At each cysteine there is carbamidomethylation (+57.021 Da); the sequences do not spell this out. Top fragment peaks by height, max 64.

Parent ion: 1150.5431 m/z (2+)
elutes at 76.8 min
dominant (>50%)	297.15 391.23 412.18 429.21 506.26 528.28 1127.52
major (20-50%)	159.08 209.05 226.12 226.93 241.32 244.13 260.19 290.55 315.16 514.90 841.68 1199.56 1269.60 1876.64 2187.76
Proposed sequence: ADKNVNAGFNAATEEYVDMIK 90%
PTMs: none | Formula: C99H154N26O35S | Calculated mass: 2299.0791 Da | Mass error: -3.2 ppm | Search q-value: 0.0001 | Protein: Chaperonin GroEL (groEL, A0A0K2G9S5) | Protein's organism: Nitrospira moscoviensis | Order taken from the database: A1-K3, N6-N10, T13-V17, I20-K21
Fragment matches: [(429.21, "b4"), (506.26, "y4"), (528.28, "b5"), (412.18, "b4-NH3"), (1127.52, "y9"), (391.23, "y3"), (297.15, "b3-H2O"), (260.19, "y2"), (244.13, "internal DK"), (1269.60, "y11"), (315.16, "b3"), (159.08, "a2")]

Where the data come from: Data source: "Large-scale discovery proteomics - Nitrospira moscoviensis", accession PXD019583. The analysed material came from Nitrospira moscoviensis. Experimental condition: run type: fraction series; strain: M-1; genome: NZ_CP011801.1; material: cells; medium: NOB mineral salts medium with nitrite; setting: membrane bioreactor, steady state; extract: soluble protein fraction, high pH reversed-phase fractionated; fraction: high pH fraction 4. Protease for the digest: trypsin. Which instrument? Q Exactive.